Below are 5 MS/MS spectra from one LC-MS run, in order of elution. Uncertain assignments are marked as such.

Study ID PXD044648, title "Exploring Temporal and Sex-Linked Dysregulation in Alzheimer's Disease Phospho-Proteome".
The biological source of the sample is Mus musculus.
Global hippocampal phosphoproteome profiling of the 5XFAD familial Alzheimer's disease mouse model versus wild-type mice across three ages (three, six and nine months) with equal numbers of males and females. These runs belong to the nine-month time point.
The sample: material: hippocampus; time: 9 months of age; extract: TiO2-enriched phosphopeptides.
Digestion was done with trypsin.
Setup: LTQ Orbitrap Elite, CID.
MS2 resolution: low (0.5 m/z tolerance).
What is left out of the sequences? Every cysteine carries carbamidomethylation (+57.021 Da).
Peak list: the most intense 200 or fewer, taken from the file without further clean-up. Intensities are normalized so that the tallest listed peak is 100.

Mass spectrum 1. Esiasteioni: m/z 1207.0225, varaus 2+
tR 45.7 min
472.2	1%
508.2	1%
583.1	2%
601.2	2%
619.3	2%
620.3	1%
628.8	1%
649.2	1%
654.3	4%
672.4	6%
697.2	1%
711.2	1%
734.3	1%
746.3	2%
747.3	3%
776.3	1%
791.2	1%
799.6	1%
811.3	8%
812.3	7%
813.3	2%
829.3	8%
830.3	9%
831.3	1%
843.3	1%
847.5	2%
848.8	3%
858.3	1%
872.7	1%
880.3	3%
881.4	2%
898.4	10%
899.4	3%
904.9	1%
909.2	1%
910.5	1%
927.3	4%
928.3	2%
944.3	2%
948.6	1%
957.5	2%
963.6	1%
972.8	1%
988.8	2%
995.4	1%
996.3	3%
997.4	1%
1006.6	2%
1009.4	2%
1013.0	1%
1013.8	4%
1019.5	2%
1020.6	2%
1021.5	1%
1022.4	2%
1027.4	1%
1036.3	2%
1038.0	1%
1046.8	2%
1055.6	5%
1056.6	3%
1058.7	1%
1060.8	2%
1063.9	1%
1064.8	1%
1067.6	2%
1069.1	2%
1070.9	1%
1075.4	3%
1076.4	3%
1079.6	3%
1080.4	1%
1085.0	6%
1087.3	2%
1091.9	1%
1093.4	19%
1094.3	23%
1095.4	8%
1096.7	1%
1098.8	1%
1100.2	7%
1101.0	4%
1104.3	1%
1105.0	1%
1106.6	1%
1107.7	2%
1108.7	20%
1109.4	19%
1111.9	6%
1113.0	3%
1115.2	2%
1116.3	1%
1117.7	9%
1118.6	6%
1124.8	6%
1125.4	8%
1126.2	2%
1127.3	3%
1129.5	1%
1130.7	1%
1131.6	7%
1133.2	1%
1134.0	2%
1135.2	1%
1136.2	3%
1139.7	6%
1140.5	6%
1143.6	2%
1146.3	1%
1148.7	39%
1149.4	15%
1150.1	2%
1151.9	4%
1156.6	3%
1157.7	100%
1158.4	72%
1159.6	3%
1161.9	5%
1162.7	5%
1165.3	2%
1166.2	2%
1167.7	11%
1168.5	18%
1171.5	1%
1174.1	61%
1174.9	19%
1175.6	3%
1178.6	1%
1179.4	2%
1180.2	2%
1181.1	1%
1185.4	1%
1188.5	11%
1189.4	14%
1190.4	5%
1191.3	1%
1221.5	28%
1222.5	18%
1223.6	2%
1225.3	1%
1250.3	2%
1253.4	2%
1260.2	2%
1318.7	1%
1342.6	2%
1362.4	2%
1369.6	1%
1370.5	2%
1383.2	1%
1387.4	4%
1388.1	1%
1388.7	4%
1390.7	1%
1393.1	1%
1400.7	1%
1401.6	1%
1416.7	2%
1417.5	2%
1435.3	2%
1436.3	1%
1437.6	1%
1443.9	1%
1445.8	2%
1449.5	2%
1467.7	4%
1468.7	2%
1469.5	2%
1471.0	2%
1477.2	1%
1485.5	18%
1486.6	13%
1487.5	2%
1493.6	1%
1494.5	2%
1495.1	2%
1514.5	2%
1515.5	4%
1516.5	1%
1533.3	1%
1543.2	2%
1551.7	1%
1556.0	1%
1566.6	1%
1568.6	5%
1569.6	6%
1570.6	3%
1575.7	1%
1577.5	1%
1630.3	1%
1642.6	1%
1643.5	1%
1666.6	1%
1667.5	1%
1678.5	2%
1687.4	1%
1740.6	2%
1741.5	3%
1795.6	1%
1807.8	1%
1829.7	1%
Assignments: 601.2 b6-H2O, 654.3 y7-H2O, 672.4 y7, 747.3 b7, 830.3 b8-H3PO4, 831.3 b8-H3PO4 13C, 880.3 y9-H2O, 898.4 y9, 899.4 y9 13C, 927.3 b9-H3PO4, 1094.3 b10-H3PO4, 1095.4 b10-H3PO4 13C, 1157.7 precursor-H3PO4^2, 1174.1 b10-H2O, 1174.9 b10-H2O 13C, 1221.5 y12, 1222.5 y12 13C, 1417.5 b13-H3PO4, 1485.5 y14, 1486.6 y14 13C, 1514.5 b14-H3PO4, 1515.5 b13, 1516.5 b13 13C, 1568.6 y15-H3PO4, 1569.6 y15-H3PO4 13C, 1741.5 b15
Peptide: TSN[Deamidated]SVEKT[Phospho]PS[Phospho]PPEPEPAGTAQK (prob. 85%)
Matched intensity: 38% | Order not shown by the fragments: T1-K7, P9-S10, P11-E13, P14-E15, P16-K22

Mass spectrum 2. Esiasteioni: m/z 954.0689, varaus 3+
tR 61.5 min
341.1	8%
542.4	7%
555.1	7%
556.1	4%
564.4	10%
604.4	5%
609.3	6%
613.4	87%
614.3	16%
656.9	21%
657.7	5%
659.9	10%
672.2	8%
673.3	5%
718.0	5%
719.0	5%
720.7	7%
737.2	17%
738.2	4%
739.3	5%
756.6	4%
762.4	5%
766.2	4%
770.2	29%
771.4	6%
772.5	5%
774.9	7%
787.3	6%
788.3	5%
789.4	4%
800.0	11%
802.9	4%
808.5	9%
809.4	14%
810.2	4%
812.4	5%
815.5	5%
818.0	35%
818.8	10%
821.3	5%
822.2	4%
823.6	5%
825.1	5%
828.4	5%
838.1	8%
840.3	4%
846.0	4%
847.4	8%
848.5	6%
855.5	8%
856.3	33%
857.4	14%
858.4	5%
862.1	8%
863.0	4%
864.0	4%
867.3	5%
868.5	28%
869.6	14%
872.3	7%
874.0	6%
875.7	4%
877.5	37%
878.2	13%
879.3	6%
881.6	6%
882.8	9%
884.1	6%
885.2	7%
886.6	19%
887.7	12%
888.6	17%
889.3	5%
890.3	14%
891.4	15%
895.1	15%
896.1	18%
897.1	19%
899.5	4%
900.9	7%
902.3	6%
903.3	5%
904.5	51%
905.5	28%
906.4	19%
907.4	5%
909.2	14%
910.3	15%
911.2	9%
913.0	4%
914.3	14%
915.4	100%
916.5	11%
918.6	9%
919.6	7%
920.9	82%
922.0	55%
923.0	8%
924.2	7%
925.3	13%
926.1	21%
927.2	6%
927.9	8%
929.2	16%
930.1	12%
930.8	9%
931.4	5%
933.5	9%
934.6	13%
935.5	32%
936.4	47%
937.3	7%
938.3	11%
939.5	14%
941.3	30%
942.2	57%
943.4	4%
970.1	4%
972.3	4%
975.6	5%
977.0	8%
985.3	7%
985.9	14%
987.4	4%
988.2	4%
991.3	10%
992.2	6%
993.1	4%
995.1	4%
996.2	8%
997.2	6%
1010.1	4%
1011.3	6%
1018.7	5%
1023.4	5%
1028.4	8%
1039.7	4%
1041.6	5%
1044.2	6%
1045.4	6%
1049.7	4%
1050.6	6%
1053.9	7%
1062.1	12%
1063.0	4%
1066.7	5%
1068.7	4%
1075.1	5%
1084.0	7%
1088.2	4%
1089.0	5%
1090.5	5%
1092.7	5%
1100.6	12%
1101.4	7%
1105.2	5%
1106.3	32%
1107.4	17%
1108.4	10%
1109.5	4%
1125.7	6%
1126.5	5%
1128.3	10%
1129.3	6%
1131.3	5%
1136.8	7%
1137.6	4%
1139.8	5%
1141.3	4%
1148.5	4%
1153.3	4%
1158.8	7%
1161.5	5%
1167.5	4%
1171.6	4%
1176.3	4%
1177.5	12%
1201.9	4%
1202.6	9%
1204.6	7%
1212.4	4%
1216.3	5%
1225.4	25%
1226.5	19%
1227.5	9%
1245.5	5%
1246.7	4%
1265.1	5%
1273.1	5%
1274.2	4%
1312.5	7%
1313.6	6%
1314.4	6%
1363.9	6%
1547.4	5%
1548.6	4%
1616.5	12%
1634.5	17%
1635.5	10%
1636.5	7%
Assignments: 341.1 y3, 609.3 y5, 613.4 y11^2, 656.9 y12^2, 659.9 b13^2, 737.2 y7, 738.2 y7 13C, 770.2 y8-H3PO4, 818.0 b16^2, 868.5 y8 or y16-H2O^2, 877.5 y16^2, 890.3 b9, 915.4 b18^2, 920.9 precursor-H3PO4^3, 933.5 y9-H3PO4, 936.4 y18-H3PO4^2, 991.3 b10, 992.2 b10 13C, 1062.1 b20^2, 1100.6 y20^2, 1106.3 b11, 1107.4 b11 13C, 1128.3 y10, 1129.3 y10 13C, 1225.4 y11, 1226.5 y11 13C, 1312.5 y12, 1313.6 y12 13C, 1616.5 b16-H2O, 1634.5 b16, 1635.5 b16 13C
Peptide: GGSLGCQTETDPDTQSPPYMGATS[Phospho]PPK with an M+1 precursor (prob. 75%) or GGSLGCQTETDPDTQSPPYMGAT[Phospho]SPPK with an M+1 precursor (prob. 15%)
The peaks do not settle the modification site.

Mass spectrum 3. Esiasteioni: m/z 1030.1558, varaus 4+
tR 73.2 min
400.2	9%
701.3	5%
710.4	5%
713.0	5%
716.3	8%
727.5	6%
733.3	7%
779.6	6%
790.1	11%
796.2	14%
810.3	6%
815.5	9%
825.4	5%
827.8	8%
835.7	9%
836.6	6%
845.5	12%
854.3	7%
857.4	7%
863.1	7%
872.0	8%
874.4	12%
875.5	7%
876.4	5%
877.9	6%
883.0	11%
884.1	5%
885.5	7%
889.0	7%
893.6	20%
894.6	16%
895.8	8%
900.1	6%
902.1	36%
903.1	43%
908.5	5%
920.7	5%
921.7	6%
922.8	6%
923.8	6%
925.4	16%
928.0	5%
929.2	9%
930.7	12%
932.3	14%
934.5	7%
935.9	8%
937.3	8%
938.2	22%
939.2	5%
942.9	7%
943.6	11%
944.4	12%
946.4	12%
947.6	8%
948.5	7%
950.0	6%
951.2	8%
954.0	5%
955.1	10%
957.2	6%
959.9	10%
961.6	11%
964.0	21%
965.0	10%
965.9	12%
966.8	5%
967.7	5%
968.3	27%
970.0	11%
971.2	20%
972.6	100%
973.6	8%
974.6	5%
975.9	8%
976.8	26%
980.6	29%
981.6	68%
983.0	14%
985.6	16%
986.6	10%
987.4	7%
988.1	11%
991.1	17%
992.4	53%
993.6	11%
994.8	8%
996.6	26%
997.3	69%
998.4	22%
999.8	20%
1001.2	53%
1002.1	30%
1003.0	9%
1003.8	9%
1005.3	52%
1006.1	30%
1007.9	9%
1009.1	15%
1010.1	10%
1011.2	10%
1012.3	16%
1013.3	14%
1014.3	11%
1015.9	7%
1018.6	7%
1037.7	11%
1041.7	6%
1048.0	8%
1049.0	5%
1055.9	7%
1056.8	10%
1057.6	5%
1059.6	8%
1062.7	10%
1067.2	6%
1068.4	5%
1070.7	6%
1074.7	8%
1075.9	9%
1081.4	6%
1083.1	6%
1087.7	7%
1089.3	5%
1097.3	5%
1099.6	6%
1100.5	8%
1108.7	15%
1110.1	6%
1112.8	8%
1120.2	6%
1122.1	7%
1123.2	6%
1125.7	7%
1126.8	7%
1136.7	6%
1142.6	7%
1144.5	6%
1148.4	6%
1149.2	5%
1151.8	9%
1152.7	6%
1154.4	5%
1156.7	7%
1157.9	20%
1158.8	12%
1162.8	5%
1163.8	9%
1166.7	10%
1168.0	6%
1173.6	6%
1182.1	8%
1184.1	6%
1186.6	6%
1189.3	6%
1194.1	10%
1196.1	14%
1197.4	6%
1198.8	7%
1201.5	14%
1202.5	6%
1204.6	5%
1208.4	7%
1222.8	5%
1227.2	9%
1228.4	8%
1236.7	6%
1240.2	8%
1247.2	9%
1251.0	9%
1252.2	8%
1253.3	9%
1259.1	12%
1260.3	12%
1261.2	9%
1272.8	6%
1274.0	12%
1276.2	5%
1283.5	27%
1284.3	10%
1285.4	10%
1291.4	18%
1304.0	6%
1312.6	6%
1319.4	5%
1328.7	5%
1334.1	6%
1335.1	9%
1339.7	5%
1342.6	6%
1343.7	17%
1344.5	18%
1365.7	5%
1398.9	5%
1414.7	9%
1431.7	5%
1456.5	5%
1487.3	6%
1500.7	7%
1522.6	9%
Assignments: 400.2 b5, 874.4 b9, 875.5 b9 13C, 944.4 b10-NH3 or b18-H3PO4^2, 1005.3 precursor-H3PO4^4, 1074.7 b11, 1108.7 b21-H3PO4^2, 1260.3 y22^2, 1343.7 y23^2, 1414.7 b14-NH3, 1431.7 b14, 1500.7 b15-H3PO4
Peptide: AASGITNQMSIDELS[Phospho]PCEEEAPSS[Phospho]PAEDEHNQNGNLD with an M+1 precursor (prob. 30%) or AASGITNQMSIDELS[Phospho]PCEEEAPS[Phospho]SPAEDEHNQN[Deamidated]GNLD (prob. 15%) or AASGITNQMSIDELS[Phospho]PCEEEAPS[Phospho]SPAEDEHNQNGNLD with an M+1 precursor (prob. 5%)

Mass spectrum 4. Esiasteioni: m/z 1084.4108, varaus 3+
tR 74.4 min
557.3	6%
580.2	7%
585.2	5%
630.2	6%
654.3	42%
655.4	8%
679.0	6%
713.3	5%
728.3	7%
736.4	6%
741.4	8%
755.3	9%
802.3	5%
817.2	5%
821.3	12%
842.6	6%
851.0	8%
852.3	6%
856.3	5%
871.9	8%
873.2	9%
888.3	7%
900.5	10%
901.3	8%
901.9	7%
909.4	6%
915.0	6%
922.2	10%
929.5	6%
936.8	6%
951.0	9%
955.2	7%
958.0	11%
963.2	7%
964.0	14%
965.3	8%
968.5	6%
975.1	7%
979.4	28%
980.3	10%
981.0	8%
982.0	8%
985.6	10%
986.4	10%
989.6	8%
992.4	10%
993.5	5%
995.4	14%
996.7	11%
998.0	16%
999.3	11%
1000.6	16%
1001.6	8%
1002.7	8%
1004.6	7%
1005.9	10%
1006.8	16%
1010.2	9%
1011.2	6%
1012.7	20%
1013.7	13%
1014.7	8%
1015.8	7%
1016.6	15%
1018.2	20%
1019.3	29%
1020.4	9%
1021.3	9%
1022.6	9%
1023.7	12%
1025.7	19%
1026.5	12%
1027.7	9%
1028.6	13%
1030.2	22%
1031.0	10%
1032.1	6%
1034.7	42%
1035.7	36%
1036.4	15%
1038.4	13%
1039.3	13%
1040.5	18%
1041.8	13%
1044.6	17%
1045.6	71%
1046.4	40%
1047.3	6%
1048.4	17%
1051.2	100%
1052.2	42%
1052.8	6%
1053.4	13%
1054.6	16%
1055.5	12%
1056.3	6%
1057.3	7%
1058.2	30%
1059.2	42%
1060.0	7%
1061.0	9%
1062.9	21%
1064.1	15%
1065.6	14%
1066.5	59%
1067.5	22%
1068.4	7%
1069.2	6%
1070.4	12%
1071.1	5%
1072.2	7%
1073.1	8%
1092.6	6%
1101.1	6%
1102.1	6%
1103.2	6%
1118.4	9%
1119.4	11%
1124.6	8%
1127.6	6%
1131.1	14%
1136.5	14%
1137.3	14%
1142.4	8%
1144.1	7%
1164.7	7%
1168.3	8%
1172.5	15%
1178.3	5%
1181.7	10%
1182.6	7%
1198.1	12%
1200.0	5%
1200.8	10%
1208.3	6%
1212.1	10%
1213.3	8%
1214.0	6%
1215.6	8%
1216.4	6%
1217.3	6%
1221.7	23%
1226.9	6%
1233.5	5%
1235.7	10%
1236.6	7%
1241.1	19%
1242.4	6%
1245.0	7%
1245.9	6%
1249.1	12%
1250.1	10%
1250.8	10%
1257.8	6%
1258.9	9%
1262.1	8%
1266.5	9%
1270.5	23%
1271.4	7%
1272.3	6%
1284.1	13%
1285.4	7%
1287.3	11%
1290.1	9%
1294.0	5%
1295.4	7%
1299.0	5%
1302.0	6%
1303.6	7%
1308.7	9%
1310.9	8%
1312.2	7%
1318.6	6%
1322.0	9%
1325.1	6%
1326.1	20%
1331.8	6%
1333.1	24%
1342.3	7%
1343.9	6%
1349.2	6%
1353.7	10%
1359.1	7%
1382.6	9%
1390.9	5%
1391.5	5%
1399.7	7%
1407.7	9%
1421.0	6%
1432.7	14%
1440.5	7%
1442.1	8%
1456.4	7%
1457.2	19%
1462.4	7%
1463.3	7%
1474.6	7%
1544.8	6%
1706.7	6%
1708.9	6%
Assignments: 557.3 y5, 630.2 b5, 654.3 y6, 655.4 y6 13C, 821.3 y7, 856.3 b7, 922.2 y8, 979.4 y9, 980.3 y9 13C, 1005.9 b18-H3PO4^2, 1023.7 y18^2, 1044.6 y10-H3PO4, 1051.2 precursor-H3PO4^3, 1118.4 b9, 1136.5 b19^2, 1198.1 y21^2
Peptide: S[Phospho]MESDPEDFSDETNTETLYGTS[Phospho]PPSTPR with an M+1 precursor (prob. 30%) or S[Phospho]MESDPEDFSDETN[Deamidated]TETLYGTS[Phospho]PPSTPR (prob. 25%) or SMESDPEDFS[Phospho]DETNTETLYGTS[Phospho]PPSTPR with an M+1 precursor (prob. 15%) or SMES[Phospho]DPEDFSDETNTETLYGTS[Phospho]PPSTPR with an M+1 precursor (prob. 15%)

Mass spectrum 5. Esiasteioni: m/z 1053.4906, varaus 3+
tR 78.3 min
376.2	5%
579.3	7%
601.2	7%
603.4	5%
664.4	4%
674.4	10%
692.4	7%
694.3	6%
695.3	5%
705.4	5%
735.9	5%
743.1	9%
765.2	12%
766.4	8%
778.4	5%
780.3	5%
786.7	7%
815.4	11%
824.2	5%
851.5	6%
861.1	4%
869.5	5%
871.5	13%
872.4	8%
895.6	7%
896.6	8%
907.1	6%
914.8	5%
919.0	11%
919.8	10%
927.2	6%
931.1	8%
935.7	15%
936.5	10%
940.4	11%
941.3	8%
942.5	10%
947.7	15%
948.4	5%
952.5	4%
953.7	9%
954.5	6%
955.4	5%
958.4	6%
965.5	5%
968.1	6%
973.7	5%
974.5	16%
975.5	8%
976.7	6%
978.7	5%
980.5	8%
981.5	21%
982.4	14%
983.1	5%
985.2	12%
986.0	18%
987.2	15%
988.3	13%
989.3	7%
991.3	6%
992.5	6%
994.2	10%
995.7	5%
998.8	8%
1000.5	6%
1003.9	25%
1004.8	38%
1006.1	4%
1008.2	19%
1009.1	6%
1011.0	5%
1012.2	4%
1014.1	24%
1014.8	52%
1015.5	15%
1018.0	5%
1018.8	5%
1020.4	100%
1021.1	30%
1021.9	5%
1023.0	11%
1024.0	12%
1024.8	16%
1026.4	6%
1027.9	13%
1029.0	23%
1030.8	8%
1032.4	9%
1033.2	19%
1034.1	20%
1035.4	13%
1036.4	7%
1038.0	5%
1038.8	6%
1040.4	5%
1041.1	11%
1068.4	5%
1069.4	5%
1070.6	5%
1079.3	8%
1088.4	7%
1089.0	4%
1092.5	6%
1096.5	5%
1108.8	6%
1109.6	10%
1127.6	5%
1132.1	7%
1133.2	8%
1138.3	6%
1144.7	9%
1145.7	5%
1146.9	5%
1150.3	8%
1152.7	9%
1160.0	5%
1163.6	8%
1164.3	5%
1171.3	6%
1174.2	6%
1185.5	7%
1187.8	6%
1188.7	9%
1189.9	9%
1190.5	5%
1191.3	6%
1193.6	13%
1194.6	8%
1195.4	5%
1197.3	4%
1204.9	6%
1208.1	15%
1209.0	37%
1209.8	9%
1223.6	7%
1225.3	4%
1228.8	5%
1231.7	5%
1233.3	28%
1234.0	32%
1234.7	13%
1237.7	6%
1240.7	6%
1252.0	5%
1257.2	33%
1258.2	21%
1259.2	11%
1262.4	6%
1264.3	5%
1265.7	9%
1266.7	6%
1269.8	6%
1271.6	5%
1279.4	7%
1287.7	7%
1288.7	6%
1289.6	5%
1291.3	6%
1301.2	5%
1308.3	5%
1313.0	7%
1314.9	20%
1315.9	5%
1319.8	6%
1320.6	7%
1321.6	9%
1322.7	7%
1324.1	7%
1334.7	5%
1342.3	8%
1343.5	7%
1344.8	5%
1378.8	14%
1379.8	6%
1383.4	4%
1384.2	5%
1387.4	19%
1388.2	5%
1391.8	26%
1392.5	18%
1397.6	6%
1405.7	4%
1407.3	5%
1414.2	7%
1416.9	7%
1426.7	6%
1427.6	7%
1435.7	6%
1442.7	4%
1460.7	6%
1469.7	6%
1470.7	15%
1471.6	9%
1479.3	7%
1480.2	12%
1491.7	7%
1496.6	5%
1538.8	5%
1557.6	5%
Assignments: 376.2 y4, 579.3 b6, 603.4 y6, 674.4 b7-H2O, 692.4 b7, 815.4 y8, 871.5 y16^2, 935.7 y17^2, 1020.4 precursor-H3PO4^3, 1188.7 b12, 1234.0 y23^2, 1287.7 b13, 1288.7 b13 13C, 1387.4 y26^2, 1391.8 b26^2
Peptide: TVPSPPISPQALVEGENDEQSS[Phospho]PDQVSAAK with an M+1 precursor (prob. 80%)